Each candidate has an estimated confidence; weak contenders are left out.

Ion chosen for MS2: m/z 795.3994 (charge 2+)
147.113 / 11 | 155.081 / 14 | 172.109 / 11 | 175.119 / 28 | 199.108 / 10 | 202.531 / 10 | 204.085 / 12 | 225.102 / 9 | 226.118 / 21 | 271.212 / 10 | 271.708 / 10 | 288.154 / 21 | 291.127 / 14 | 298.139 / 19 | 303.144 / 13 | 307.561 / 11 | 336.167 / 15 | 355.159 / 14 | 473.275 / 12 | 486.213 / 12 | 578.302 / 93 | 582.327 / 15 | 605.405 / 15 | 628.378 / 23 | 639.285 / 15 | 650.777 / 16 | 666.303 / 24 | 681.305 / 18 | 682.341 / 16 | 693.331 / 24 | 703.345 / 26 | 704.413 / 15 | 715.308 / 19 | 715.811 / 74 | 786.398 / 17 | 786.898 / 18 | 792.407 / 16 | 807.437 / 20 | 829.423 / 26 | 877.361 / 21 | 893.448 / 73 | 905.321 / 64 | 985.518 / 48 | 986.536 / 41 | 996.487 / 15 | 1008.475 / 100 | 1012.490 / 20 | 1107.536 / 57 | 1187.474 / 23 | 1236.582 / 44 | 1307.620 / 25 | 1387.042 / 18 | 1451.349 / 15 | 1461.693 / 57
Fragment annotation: 175.119 (y1 +R), 578.302 (y5), 693.331 (y6 +D), 792.407 (y7 +V), 893.448 (y8 +T), 1008.475 (y9 +D), 1107.536 (y10 +V), 1236.582 (y11 +E), 1307.620 (y12 +A), 1461.693 (y14 +GP), 582.327 (b6), 1012.490 (b10), 786.398 (precursor-H2O²⁺), 155.081 (int GP), 226.118 (int GPA), 298.139 (int PAE), 355.159 (int GPAE), 786.898 (precursor-H2O²⁺+i)
First choice: KGPAEVDTVDAFQGR
Conf.: 99%
Chemical formula: C68H108N20O24
Monoisotopic mass: 1588.7845 Da
Mass error: -0.2 ppm
Explained intensity: 47%
Backbone bonds with an ion: 10 of 14
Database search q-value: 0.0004
Residues the ladder does not order: G2-P3, A11-G14

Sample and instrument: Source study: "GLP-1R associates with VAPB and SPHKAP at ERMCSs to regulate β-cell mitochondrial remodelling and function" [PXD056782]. This one is from Rattus norvegicus. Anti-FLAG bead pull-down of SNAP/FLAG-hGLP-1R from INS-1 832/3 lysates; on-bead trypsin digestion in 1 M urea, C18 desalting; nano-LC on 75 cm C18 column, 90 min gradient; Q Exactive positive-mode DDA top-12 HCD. Conditions of this sample: material: beta cell line (insulinoma cells); extract: anti-FLAG co-immunoprecipitate, on-bead tryptic digest. Proteolysis was carried out with trypsin. For these measurements the instrument was Q Exactive and fragmentation was done by HCD.